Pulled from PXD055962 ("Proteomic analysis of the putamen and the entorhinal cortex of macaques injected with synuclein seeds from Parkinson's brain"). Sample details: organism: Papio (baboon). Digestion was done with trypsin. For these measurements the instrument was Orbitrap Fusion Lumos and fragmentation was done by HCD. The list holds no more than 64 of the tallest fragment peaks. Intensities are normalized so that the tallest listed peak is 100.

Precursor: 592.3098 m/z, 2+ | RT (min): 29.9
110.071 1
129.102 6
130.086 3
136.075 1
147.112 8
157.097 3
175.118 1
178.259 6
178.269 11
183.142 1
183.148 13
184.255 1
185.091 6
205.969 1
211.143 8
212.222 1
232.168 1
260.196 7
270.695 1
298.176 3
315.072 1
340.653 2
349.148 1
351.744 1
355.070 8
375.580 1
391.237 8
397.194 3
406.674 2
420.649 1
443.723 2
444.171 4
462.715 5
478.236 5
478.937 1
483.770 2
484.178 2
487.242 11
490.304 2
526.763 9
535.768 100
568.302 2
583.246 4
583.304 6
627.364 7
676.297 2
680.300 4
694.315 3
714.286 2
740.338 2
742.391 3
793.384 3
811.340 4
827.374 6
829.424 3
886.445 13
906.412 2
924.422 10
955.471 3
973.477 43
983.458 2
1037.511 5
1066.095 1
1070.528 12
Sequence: LPSGSDHVMLK
Estimated probability: 99%
Mods: none | Formula: C51H86N14O16S | Precursor mass error: -1.4 ppm | Matched intensity: 80% | Bond coverage: 10 of 10 | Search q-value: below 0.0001 | Source protein: Neural cell adhesion molecule 1 (NCAM1, A0A2I3NI70) | Protein positions: 719-729 | Measured neutral mass: 1182.605 Da | Stretches of unproven order: none
Ion assignments:
535.77,y10(2+)
973.48,y9
886.45,y8
183.15,a2
1070.53,y10
487.24,y9(2+)
924.42,b9
526.76,y10-H2O(2+)
391.24,y3
147.11,y1
211.14,b2
260.20,y2
627.36,y5
583.30,precursor-H2O(2+)
185.09,int PS
129.10,y1-H2O
462.72,b9(2+)
478.24,y9-H2O(2+)
1037.51,b10
444.17,int PSGSD
130.09,y1-NH3
742.39,y6
955.47,y9-H2O
157.10,int PS-CO
793.38,b8
694.32,b7
829.42,y7
397.19,b8(2+)
298.18,b3
490.30,y4
906.41,b9-H2O
443.72,y8(2+)
110.07,imm(H)